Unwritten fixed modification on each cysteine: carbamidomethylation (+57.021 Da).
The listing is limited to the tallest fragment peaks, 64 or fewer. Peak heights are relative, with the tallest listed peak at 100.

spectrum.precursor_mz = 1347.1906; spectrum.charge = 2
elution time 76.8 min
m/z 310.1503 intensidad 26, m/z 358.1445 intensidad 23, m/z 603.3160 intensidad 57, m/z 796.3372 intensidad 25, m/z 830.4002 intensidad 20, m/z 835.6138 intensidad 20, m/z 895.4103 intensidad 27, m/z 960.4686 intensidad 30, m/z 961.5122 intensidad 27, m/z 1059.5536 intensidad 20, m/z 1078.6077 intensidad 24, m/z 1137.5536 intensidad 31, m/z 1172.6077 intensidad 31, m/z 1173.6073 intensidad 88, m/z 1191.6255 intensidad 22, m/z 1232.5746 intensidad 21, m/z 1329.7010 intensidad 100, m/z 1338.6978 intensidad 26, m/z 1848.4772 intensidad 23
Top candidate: TAHLDEEVNKGDILVVATGQPEMVK [90%]
Modifications: none; Calculated monoisotopic mass: 2692.3742 Da; Error: -2.8 ppm; Explained intensity: 41%; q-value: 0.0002; From protein: C-1-tetrahydrofolate synthase, cytoplasmic (MTHFD1, P11586); Species: Homo sapiens; Measured neutral mass: 2692.367 Da; Order not fixed by the main ion series: T1-H3, L4-E7, N9-K10, G11-V15, A17-Q20, P21-K25
Matched peaks:
m/z 310.1503 intensidad 26 b_3, m/z 358.1445 intensidad 23 internal PEM, m/z 603.3160 intensidad 57 y_5, m/z 796.3372 intensidad 25 b_7, m/z 830.4002 intensidad 20 none, m/z 835.6138 intensidad 20 none, m/z 895.4103 intensidad 27 b_8, m/z 960.4686 intensidad 30 y_9, m/z 961.5122 intensidad 27 none, m/z 1059.5536 intensidad 20 y_10, m/z 1078.6077 intensidad 24 none, m/z 1137.5536 intensidad 31 b_10, m/z 1172.6077 intensidad 31 none, m/z 1173.6073 intensidad 88 none, m/z 1191.6255 intensidad 22 none, m/z 1232.5746 intensidad 21 none, m/z 1329.7010 intensidad 100 none, m/z 1338.6978 intensidad 26 precursor-NH3++, m/z 1848.4772 intensidad 23 none

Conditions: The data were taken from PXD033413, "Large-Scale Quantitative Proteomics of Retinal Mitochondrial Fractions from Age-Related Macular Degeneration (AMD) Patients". Sampled organism(s): Homo sapiens. The sample: material: retinal pigment epithelium, organelle-enriched fraction; clinical group: early AMD (Minnesota Grading System stage 2). Proteins were cut into peptides with trypsin. Instrument for these spectra: Orbitrap Fusion Lumos.